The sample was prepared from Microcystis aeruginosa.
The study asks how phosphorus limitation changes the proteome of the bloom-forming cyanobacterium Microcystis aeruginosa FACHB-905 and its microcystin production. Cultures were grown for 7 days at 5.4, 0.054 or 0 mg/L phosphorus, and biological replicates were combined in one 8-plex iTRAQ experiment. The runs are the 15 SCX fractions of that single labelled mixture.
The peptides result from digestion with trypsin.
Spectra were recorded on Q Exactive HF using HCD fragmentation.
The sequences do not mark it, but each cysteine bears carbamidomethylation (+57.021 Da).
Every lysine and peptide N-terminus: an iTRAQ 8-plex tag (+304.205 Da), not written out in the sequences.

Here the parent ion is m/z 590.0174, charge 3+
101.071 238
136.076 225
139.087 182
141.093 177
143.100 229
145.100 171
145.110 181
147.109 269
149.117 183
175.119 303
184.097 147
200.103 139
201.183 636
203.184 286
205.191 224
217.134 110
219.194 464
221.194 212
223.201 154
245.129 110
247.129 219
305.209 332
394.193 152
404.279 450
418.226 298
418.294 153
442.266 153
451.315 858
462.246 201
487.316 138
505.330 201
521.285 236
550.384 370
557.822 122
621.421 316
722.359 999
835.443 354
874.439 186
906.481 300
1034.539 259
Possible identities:
- TDSNLAQLAVK	confident
PTMs: only the fixed ones; Molecular formula: C63[13C]14H134N20[15N]2O24; Calculated mass: 1767.0352 Da; Mass error: -2.7 ppm; Cleavages seen: 8 of 10; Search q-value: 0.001; Protein: Cysteine--tRNA ligase (cysS, B0JJL5); Organism: Microcystis aeruginosa; Measured neutral mass: 1767.030 Da
Assigned peaks: immonium Q at 101.07, tag ion at 305.21, y1 at 451.32, b2 at 521.29, y2 at 550.38, y3 at 621.42, b4 at 722.36, b5 at 835.44, b6 at 906.48, b7 at 1034.54